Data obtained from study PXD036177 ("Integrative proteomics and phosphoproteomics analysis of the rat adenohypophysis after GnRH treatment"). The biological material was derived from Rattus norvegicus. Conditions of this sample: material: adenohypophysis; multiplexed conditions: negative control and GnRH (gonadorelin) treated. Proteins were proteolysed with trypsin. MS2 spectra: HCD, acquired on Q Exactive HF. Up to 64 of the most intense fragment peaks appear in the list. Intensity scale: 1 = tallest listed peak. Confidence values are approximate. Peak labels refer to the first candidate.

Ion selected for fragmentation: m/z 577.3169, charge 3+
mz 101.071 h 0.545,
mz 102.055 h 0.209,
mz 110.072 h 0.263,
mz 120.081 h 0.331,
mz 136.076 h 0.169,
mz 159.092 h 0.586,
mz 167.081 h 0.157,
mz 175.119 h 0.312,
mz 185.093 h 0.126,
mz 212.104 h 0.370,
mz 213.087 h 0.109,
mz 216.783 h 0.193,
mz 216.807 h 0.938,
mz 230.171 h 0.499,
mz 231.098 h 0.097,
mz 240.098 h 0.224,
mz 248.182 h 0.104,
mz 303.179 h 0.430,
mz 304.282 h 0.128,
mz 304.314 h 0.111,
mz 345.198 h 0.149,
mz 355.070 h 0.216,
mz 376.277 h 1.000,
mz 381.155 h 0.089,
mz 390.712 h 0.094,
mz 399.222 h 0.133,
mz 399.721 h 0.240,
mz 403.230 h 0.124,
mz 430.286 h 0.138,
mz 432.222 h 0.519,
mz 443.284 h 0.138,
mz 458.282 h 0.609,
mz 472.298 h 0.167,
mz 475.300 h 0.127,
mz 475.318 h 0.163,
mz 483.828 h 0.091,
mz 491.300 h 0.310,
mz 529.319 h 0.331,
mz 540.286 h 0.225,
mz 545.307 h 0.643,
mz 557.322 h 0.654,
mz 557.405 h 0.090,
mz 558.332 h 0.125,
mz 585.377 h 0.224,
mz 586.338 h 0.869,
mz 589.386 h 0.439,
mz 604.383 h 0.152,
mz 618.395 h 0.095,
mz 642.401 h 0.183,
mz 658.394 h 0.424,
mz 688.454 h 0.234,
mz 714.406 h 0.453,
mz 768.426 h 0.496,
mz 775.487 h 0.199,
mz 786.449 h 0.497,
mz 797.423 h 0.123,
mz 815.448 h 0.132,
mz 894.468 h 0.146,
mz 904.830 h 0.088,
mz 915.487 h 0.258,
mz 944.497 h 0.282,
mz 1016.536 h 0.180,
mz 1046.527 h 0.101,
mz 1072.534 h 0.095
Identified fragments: y1 +R (175.119), y2 +Q (303.179), y3 +E (432.222), y4 +I (545.307), y5 +L (658.394), y6 +Q (786.449), y7 +E (915.487), y8 +T (1016.536), b1 +[TMT6plex]-D (345.198), b2 +I (458.282), b3 +Q (586.338), b4 +Q (714.406), b5 +T (815.448), b6 +E (944.497), b7 +Q (1072.534), y6-H2O (768.426), b5-H2O (797.423), a2 (430.286), Imm-Q (101.071), Imm-E (102.055), cleaved tag (230.171)
Putative peptide: [TMT6plex]-DIQQTEQLIEQR
Conf.: confident
Modified residues: a TMT 6/10/11-plex tag on the N-terminus; Chemical formula: C70[13C]4H125N20[15N]O26; Calculated mass: 1728.9209 Da; Precursor error: +4.6 ppm; Bonds covered: 11 of 11; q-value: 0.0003; From protein: Spectrin repeat containing nuclear envelope protein 1 (Syne1, A0ABK0LEP2); Protein positions: 4098-4109; Protein's organism: Rattus norvegicus; Order not fixed by the main ion series: none
Likely interfering peptide: [TMT6plex]-VAELSSDDFHLDR (3+), giving y3 (403.230), b3 (529.319), y4 (540.286), b4 (642.401), b8 (1046.527)